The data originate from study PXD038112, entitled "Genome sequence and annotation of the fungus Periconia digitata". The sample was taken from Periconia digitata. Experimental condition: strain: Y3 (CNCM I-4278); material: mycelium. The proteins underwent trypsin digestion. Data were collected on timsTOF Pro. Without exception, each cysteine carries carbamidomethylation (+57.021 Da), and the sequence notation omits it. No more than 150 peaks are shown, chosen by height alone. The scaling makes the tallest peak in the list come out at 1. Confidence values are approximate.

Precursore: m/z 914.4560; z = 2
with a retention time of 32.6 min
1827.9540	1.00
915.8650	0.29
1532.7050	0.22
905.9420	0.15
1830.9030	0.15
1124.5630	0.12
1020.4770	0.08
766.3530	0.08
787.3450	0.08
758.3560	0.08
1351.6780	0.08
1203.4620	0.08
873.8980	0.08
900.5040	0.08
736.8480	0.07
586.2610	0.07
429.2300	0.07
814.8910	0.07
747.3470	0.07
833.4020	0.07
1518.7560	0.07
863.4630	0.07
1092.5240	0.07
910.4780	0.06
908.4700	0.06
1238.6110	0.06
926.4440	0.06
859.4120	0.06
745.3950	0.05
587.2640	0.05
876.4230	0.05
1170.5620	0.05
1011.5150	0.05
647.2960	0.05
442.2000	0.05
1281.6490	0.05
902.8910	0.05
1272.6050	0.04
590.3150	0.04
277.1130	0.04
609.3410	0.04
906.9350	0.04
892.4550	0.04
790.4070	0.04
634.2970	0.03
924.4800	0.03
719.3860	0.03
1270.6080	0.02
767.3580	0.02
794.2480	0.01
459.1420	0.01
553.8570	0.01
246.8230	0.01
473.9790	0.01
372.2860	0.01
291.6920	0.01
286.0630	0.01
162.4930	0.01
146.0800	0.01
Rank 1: FESIAIFTSQNTVENK
Confidence: probable
Close rivals: none
PTMs: none
Theoretical neutral mass: 1826.9050 Da
Mass error: -4.2 ppm
Matched intensity: 14%
Backbone bonds with an ion: 5 of 15
Species: Periconia digitata
Measured neutral mass: 1826.897 Da
Residues whose order the peaks leave open: F1-E2, S3-I4, A5-F7, T8-Q10, T12-K16
Fragment ions: b2+ at 277.1130 | y5+ at 590.3150 | b7-H2O+ at 790.4070 | precursor-NH3++ at 905.9420 | y9+ at 1020.4770 | b10+ at 1124.5630 | b11+ at 1238.6110 | y12+ at 1351.6780